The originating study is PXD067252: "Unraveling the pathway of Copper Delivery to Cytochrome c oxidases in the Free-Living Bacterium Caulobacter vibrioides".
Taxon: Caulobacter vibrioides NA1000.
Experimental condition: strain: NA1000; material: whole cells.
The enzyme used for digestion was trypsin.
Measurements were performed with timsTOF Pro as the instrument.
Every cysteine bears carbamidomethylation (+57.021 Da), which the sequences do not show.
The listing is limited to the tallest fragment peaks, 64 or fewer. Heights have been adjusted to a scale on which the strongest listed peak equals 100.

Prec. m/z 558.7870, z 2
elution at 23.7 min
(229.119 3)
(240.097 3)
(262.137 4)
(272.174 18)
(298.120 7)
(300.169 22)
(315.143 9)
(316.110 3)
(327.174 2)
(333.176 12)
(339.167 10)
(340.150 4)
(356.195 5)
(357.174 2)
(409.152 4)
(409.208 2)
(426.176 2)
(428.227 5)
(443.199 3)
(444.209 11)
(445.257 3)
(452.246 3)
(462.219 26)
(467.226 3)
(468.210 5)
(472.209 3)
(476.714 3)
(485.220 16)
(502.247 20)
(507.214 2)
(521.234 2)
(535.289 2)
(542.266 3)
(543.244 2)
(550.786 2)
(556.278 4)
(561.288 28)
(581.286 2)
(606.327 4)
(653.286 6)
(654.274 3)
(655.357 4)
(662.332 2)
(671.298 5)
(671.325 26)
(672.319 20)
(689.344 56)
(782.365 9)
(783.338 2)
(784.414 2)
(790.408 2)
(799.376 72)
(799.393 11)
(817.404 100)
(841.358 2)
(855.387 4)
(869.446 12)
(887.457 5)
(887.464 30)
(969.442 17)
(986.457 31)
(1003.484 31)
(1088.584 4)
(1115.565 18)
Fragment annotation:
ion	m/z
y2 +DK	262.137
y3 +A	333.176
y4 +E	462.219
y5 +V	561.288
y6 +Q	689.344
y7 +Q	817.404
y7²⁺	409.208
y8 +W	1003.484
y8²⁺	502.247
b2 +IW	300.169
b3 +Q	428.227
b4 +Q	556.278
b5 +V	655.357
y4-H2O	444.209
y6-H2O	671.325
y6-NH3	672.319
y7-H2O	799.393
y8-NH3	986.457
a2	272.174
internal VE	229.119
internal WQ	315.143
internal QVE-H2O	339.167
internal QQV	356.195
internal QVE	357.174
Putative IDs:
1. IWQQVEADK [99%]
PTMs: none
Calculated monoisotopic mass: 1115.5611 Da
Explained intensity: 62%
Cleavages seen: 7 of 8
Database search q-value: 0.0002
Protein: Trigger factor (tig, B8GX17)
Protein's organism: Caulobacter vibrioides